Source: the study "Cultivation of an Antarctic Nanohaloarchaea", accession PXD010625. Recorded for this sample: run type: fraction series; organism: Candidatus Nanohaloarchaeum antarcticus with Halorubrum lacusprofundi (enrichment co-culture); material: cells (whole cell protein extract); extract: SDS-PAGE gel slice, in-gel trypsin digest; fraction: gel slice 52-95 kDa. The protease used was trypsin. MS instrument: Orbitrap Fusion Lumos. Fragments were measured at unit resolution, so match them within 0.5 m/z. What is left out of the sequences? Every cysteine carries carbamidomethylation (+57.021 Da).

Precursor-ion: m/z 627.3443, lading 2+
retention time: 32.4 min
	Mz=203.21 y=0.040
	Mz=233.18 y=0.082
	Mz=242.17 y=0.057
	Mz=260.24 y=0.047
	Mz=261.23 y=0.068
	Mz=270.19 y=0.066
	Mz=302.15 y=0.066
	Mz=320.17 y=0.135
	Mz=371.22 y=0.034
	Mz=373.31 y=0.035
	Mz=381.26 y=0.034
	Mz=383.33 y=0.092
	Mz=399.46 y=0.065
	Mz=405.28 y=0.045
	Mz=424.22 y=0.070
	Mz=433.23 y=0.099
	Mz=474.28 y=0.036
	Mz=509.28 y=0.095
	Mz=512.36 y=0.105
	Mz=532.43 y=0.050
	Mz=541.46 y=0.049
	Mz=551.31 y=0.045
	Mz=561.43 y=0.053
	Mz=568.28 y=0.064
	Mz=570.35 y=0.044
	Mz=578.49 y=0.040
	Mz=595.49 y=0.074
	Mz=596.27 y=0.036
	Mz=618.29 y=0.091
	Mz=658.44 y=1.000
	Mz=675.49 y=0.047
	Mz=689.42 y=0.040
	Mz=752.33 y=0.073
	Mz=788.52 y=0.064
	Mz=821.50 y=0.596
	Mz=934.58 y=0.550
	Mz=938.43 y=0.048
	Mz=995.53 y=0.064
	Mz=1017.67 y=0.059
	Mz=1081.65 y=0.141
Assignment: ATM[Oxidation]LYPSTILK (0.99)
Mods: oxidation on M3; Chemical formula: C57H96N12O17S; Calculated mass: 1252.6737 Da; Precursor error: +0.3 ppm; Explained intensity: 70%; Bonds covered: 8 of 10; Order not fixed by the main ion series: A1-T2, L10-K11
Peak labels: y2-H2O 242.17; y2 260.24; b3-H2O 302.15; b3 320.17; y3 373.31; a4 405.28; b4 433.23; y4 474.28; y9 2+ 541.46; y5 561.43; a5 568.28; b5 596.27; prec-H2O 2+ 618.29; y6 658.44; b6-H2O 675.49; y7 821.50; y8 934.58; y9 1081.65